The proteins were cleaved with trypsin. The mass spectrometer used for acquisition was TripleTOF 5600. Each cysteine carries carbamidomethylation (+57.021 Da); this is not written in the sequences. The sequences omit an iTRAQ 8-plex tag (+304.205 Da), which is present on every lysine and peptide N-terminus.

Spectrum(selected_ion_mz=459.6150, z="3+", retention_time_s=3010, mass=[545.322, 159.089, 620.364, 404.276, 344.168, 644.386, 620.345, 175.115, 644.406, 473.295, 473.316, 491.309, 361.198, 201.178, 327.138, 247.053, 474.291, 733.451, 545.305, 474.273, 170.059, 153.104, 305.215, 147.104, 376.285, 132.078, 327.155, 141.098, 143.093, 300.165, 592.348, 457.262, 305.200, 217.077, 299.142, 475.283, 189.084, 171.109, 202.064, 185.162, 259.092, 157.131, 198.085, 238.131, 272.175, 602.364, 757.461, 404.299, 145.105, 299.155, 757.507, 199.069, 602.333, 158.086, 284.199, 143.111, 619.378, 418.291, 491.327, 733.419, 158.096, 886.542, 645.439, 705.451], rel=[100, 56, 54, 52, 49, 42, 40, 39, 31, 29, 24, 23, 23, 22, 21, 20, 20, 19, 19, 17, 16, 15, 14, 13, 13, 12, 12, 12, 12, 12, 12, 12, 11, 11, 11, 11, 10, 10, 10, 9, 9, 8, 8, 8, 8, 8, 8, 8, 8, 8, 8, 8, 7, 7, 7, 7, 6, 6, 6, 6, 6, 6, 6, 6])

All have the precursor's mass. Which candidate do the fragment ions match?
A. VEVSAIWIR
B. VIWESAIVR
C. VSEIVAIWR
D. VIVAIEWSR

C
Matches among the b and y ions: 3 for A, 2 for B, 10 for C and 2 for D.

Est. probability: 0.99
Interpreted peaks:
| m/z | ion |
|---|---|
| 175.115 | y1 |
| 344.168 | y2-NH3 |
| 361.198 | y2 |
| 376.285 | a1 |
| 404.276 | b1 |
| 457.262 | y3-NH3 |
| 473.295 | b2-H2O |
| 474.291 | y3 |
| 491.309 | b2 |
| 545.322 | y4 |
| 602.333 | b3-H2O |
| 620.364 | b3 |
| 644.386 | y5 |
| 733.451 | b4 |
| 757.461 | y6 |